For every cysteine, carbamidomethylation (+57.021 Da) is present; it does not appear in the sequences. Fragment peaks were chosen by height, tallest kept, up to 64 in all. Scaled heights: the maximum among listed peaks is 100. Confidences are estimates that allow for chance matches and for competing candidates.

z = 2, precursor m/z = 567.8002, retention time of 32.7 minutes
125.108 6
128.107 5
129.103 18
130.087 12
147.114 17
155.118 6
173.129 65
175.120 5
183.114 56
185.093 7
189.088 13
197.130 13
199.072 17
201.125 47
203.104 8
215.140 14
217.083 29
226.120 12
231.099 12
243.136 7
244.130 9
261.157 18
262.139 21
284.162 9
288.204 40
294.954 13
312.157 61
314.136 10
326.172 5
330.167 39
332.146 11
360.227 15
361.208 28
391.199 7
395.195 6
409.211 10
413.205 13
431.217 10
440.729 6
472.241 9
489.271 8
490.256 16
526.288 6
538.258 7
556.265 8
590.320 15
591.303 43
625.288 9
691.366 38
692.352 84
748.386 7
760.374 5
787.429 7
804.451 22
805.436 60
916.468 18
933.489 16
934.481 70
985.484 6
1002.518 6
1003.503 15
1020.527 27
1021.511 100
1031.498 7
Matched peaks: y(1) at 147.11; y(2) at 262.14; y(3) at 361.21; y(4) at 490.26; y(5) at 591.30; y(6) at 692.35; y(7) at 805.44; y(8) at 934.48; y(9) at 1021.51; b(2) at 201.13; b(3) at 330.17; y(1)-H2O at 129.10; y(1)-NH3 at 130.09; y(2)-H2O at 244.13; y(4)-H2O at 472.24; y(7)-H2O at 787.43; y(8)-H2O at 916.47; y(9)-H2O at 1003.50; b(2)-H2O at 183.11; b(3)-H2O at 312.16; b(5)-H2O at 526.29; a(2) at 173.13; internal TT-H2O at 185.09; internal SE-CO at 189.09; internal LT-H2O at 197.13; internal SE-H2O at 199.07; internal TT at 203.10; internal LT at 215.14; internal SE at 217.08; internal TE at 231.10; internal EL at 243.14; internal TTE-H2O at 314.14; internal TTE at 332.15; internal SELT at 431.22
Sequence: ISELTTEVN[+0.9840]K 99%
PTMs: deamidation on N9 | Theoretical neutral mass: 1133.5816 Da | Error: +3.8 ppm | Explained intensity: 73% | Species: Homo sapiens | Measured neutral mass: 1133.586 Da

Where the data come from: Sample source (organism): Homo sapiens. Proteolysis: trypsin. Fragmentation by HCD.